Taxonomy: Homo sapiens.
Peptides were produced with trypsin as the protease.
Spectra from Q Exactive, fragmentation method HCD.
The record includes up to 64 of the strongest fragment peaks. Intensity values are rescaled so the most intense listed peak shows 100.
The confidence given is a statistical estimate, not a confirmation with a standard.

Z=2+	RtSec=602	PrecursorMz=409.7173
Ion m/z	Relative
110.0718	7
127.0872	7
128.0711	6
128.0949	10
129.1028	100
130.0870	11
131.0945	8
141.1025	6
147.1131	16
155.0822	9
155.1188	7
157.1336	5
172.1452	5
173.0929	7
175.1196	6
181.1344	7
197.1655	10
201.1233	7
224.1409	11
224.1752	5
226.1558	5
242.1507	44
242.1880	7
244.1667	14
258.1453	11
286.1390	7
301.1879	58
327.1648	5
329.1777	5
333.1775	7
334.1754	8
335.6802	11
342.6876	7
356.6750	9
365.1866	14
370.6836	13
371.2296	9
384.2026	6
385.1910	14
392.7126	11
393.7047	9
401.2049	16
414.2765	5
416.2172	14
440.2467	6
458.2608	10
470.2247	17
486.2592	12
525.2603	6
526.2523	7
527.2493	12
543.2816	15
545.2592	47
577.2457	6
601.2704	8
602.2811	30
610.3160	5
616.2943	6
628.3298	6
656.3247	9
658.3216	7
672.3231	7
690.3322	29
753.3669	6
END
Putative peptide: EIKDGEK
Match confidence: outside chance, 30%
Could also be: KLEN[+0.9840]EGK (outside chance, 25%)
Another sequence also explains some of the peaks.
Measured neutral mass: 817.420 Da
Fragment matches (first sequence):
y1 147.1131
y3 333.1775
b3 371.2296
b4 486.2592
b5 543.2816
b6 672.3231
y1-H2O 129.1028
y1-NH3 130.0870
y2-H2O 258.1453
b5-NH3 526.2523
a4 458.2608
parent-NH3^2 401.2049